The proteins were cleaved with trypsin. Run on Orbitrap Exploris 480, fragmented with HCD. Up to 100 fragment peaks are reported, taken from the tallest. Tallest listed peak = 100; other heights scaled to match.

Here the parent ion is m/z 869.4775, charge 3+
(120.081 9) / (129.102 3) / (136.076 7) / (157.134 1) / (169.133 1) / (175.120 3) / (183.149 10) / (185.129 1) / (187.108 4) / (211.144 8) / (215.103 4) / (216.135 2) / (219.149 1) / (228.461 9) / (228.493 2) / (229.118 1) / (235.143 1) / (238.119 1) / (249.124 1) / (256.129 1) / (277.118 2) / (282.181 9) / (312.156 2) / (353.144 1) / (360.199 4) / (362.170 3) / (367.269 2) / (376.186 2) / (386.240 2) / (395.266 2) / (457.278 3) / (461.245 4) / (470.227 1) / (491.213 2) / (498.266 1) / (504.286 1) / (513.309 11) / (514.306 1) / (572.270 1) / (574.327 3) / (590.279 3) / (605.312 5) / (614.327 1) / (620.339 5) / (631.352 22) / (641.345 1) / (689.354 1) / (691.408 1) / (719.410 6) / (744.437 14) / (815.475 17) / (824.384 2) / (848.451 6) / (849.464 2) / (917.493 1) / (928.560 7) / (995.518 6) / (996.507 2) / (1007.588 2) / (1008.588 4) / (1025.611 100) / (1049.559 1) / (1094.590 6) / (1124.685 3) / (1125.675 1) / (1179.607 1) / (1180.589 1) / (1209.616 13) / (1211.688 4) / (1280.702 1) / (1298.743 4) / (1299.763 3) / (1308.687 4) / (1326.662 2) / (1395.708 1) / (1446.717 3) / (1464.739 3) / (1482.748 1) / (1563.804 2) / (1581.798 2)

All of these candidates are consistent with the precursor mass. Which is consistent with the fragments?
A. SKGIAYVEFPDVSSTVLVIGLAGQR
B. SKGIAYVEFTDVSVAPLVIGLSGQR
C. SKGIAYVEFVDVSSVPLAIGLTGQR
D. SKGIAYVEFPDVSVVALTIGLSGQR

Answer: C
For the b and y ions, the match counts are 11 for A, 10 for B, 26 for C and 10 for D.

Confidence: 0.99
Peak labels:
  175.12 y1
  360.20 y3
  461.25 y4
  574.33 y5
  631.35 y6
  744.44 y7
  815.48 y8
  928.56 y9
  1025.61 y10
  513.31 y10(2+)
  1124.69 y11
  1298.74 y13
  216.14 b2
  386.24 b4
  457.28 b5
  620.34 b6
  719.41 b7
  848.45 b8
  995.52 b9
  498.27 b9(2+)
  1094.59 b10
  1209.62 b11
  605.31 b11(2+)
  1308.69 b12
  1395.71 b13
  1482.75 b14
  614.33 y6-NH3
  1008.59 y10-NH3
  256.13 b3-NH3
  689.35 b13-H2O(2+)
  1464.74 b14-H2O
  1563.80 b15-H2O
  157.13 internal-IA-CO
  183.15 internal-PL-CO
  185.13 internal-IA
  187.11 internal-VS
  211.14 internal-PL
  215.10 internal-VD
  229.12 internal-VE
  249.12 internal-EF-CO
  277.12 internal-EF
  282.18 internal-PLA
  362.17 internal-FVD
  376.19 internal-VEF
  395.27 internal-PLAI
  491.21 internal-EFVD
  120.08 F immonium
  136.08 Y immonium